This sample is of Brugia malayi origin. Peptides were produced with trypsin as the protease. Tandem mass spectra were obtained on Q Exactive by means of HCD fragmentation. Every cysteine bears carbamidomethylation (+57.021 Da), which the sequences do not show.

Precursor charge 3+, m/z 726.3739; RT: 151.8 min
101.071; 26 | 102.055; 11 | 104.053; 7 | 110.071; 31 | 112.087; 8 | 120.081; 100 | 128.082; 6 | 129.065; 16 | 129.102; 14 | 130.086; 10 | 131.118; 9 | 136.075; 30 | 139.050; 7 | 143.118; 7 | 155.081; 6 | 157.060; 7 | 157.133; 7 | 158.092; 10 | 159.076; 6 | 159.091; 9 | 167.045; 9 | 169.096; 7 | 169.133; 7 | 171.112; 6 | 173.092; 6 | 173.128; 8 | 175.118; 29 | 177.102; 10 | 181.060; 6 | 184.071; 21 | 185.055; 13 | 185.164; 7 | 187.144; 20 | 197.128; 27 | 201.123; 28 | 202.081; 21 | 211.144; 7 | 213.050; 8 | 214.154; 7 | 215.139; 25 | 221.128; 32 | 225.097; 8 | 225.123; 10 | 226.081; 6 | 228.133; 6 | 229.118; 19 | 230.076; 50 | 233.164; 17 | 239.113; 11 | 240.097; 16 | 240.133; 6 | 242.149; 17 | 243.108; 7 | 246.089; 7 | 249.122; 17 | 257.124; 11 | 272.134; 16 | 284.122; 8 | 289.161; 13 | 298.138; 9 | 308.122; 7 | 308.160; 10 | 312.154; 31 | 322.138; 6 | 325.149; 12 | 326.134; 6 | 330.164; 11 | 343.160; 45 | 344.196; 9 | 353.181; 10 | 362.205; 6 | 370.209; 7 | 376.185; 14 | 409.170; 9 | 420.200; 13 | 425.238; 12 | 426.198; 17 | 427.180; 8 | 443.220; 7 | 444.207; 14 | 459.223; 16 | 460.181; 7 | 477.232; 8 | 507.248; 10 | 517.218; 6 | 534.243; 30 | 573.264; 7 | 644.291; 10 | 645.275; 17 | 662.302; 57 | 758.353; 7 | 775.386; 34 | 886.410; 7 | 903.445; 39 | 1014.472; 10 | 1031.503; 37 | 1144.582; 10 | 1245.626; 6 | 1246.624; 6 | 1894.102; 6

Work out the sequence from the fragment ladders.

The precursor, m/z 726.3739 with charge state 3+, has neutral mass 2176.100 Da.

For the y series, read from the C-terminus and start from water plus a proton (19.018):
y1 175.118: +156.100 = R
y2 289.161: +114.043 = N
y3 420.200: +131.039 = M
y4 534.243: +114.043 = N
y5 662.302: +128.059 = Q
y6 775.386: +113.084 = L/I
y7 903.445: +128.059 = Q
y8 1031.503: +128.058 = Q
y9 1144.582: +113.079 = L/I
y10 1245.626: +101.044 = T
From the final y ion to the whole peptide (MH+): 931.48 = an open gap

Starting from a proton (1.007), the b series reads from the N-terminus:
b2 230.076: +229.069 = tentatively D + N, order unknown
b3 343.160: +113.084 = L/I
b4 444.207: +101.047 = T

The complement of y 1245.626 lies 488.28 from b 444.207: an open gap

From these steps alone: (229.069 Da)LT(488.28 Da)TLQQLQNMNR. Any L could be I.

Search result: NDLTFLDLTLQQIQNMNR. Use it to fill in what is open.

229.069 = ND (calculated 229.070)
488.28 = FLDL (calculated 488.263)
The whole peptide comes to 2176.095 Da, against 2176.100 measured.

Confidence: near certain, 99%
Marked peaks:
ion	m/z
Q immonium	101.071
M immonium	104.053
R-17 immonium	112.087
F immonium	120.081
y1-17	158.092
y1	175.118
int LT-28	187.144
int LT-18	197.128
int DL-28	201.123
a2	202.081
b2-17	213.050
int LQ-28	214.154
int LT	215.139
int TF-28	221.128
int DL	229.118
b2	230.076
int LQ	242.149
int QN	243.108
int NM	246.089
int TF	249.122
int QQ	257.124
y2-17	272.134
y2	289.161
int DLT-18	312.154
b3-18	325.149
b3-17	326.134
int DLT	330.164
b3	343.160
int LTF-18	344.196
int LTF	362.205
int LQQ	370.209
int FLD	376.185
y3	420.200
b4-18	426.198
b4-17	427.180
b4	444.207
int DLTF	477.232
y4-17	517.218
y4	534.243
b5-18	573.264
y5-17	645.275
y5	662.302
y6-17	758.353
y6	775.386
y7-17	886.410
y7	903.445
y8-17	1014.472
y8	1031.503
y9	1144.582
y10	1245.626
y10 M+1	1246.624